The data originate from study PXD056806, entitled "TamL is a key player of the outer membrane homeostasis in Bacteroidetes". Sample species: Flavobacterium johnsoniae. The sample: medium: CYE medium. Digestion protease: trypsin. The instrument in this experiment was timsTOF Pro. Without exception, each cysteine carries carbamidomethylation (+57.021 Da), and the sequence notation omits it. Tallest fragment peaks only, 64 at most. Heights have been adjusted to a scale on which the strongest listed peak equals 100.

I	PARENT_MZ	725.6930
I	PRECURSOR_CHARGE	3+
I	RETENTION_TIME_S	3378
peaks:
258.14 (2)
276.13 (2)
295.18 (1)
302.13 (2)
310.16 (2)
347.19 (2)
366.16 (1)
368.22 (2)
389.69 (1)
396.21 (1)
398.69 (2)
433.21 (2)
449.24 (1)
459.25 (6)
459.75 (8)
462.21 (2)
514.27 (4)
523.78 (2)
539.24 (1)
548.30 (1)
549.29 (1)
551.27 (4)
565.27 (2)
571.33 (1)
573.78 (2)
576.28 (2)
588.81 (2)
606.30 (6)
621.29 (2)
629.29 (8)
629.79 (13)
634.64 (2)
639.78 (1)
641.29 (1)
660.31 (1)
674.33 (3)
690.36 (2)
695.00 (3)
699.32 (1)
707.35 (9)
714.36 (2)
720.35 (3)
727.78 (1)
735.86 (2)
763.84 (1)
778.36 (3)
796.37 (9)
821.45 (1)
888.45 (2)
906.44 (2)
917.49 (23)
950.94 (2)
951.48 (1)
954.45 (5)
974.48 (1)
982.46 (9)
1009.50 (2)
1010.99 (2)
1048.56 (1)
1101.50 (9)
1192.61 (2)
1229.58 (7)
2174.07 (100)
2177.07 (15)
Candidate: GVTHYTHWFQPLTGTTAEK via the M+1 peak - highly likely, 90%
Mods: none | Monoisotopic mass: 2173.0593 Da
Interpreted peaks: 347.19 y3, 398.69 b7++, 459.25 y9++, 459.75 y9++ M+1, 514.27 y10-H2O++, 549.29 y5, 565.27 b9++, 606.30 y6, 629.29 b10++, 629.79 b10++ M+1, 641.29 b6-H2O, 707.35 y7, 778.36 b7-H2O, 796.37 b7, 917.49 y9, 954.45 a8, 982.46 b8, 1009.50 y17++, 1192.61 y11, 2174.07 prec